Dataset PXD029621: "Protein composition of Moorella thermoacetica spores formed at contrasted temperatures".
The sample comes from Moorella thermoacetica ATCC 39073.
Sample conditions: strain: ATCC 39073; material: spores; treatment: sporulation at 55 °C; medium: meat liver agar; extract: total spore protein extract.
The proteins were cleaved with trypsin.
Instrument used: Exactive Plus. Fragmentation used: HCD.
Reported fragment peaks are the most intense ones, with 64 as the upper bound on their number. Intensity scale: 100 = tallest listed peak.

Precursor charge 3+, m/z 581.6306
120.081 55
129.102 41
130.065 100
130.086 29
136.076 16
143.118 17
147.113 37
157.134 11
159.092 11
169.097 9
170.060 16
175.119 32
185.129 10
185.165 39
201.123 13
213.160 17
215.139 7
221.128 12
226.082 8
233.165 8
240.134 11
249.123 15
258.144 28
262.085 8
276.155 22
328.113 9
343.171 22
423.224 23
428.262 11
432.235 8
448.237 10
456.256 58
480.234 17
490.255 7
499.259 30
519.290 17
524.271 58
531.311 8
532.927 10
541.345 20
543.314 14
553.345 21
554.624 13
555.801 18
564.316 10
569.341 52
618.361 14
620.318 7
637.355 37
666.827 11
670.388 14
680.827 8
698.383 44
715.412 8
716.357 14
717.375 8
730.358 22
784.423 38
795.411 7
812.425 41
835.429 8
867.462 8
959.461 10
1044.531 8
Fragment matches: 120.081 [immonium F], 129.102 [y1-H2O], 130.086 [y1-NH3], 147.113 [y1], 215.139 [int(IT)], 221.128 [int(TF-CO)], 249.123 [int(TF)], 258.144 [y2-H2O], 262.085 [int(NM(ox))], 276.155 [y2], 343.171 [b3], 423.224 [y3], 428.262 [a4], 456.256 [b4], 480.234 [b8^2], 524.271 [y4], 541.345 [a5], 569.341 [b5], 637.355 [y5], 670.388 [a6], 698.383 [b6], 784.423 [y6], 812.425 [b7], 867.462 [y7-CH4SO], 959.461 [b8]
Putative peptide: RGELLENM(ox)FITFEK
Confidence: almost certain
Mods: oxidation on M8
Formula: C78H123N19O24S
Theoretical neutral mass: 1741.8709 Da
Matched intensity: 54%
Observed mass: 1741.870 Da
Residues whose order the peaks leave open: R1-E3